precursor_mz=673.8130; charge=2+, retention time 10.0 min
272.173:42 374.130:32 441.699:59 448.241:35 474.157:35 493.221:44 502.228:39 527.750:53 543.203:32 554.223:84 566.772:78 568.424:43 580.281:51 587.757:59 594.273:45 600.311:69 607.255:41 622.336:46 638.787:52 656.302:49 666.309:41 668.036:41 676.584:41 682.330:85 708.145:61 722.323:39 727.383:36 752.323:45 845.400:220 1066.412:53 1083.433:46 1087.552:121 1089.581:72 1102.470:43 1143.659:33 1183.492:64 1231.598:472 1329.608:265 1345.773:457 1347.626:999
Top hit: DGSNKYYADSVK
Probability: 0.99
Chemical formula: C58H87N15O22
Cleavages seen: 6 of 11
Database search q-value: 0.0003
Residues whose order the peaks leave open: G2-S3, Y7-A8, D9-K12
What each peak is: [(448.241, "y4"), (682.330, "y6"), (845.400, "y7"), (1087.552, "y9"), (1231.598, "y11"), (374.130, "b4"), (502.228, "b5"), (1083.433, "b10-H2O"), (1183.492, "b11-NH3")]

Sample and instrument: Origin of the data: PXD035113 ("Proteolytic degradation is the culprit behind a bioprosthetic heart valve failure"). The sample is from Homo sapiens. Digestion protease: trypsin. Instrument for these spectra: maXis.